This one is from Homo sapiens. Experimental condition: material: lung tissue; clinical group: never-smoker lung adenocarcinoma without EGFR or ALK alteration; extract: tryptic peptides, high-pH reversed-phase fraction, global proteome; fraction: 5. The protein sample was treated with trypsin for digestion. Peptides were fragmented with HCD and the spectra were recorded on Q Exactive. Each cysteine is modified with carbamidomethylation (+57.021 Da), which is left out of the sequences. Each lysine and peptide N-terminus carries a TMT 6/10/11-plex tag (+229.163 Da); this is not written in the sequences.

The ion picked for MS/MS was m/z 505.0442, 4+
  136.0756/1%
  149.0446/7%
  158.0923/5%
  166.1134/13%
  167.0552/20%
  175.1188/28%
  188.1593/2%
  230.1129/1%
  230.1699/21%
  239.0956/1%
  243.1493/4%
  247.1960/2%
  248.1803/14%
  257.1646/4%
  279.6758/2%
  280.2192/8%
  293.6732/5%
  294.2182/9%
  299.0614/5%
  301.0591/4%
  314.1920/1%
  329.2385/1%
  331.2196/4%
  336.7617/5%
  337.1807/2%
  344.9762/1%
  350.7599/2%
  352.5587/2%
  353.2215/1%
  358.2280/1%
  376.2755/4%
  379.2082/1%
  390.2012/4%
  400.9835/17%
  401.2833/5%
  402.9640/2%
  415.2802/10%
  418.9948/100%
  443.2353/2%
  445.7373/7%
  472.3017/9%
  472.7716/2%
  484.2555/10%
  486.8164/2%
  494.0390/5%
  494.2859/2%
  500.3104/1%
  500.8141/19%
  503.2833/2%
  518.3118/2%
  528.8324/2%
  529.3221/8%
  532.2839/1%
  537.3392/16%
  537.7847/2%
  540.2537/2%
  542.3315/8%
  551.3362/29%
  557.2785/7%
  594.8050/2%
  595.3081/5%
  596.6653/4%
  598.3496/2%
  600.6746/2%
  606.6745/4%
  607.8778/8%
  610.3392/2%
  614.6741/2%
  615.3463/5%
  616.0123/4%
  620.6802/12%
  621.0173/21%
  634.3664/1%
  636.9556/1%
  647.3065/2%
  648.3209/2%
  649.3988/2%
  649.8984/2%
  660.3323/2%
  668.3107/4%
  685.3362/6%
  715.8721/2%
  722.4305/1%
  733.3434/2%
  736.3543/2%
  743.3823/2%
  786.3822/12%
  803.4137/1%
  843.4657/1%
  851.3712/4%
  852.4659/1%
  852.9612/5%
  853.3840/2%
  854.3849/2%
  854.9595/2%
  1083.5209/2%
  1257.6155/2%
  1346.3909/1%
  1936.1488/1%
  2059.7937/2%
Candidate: KLENGTITQNERR
How sure: 99%
Alternatives: nothing close
Molecular formula: C79[13C]8H151N25[15N]2O27; Precursor error: -0.2 ppm; Cleavages seen: 10 of 12; Protein match: Inositol 1,4,5-trisphosphate-gated calcium channel ITPR2 (ITPR2, Q14571); Observed mass: 2016.148 Da
Assigned peaks: b(6)^2 551.34 | y(1) 175.12 | whole tag 230.17 | b(5)^2 500.81 | y(2)^2 166.11 | y(6)-NH3 786.38 | b(3)^2 415.28 | b(1)^2 294.22 | b(4)^2 472.30 | b(6)-H2O^2 542.33 | b(7)^2 607.88 | y(4)-NH3 557.28 | y(5)-NH3 685.34 | y(1)-NH3 158.09 | y(2) 331.22 | b(8)-H2O^2 M+1 649.90 | b(8)-H2O^2 649.40 | y(3)-NH3 443.24 | y(12)^2 715.87 | y(10)^2 594.81 | b(2)^2 350.76 | y(9)^2 537.78 | y(6) 803.41 | y(2)-NH3 314.19 | b(9)^2 722.43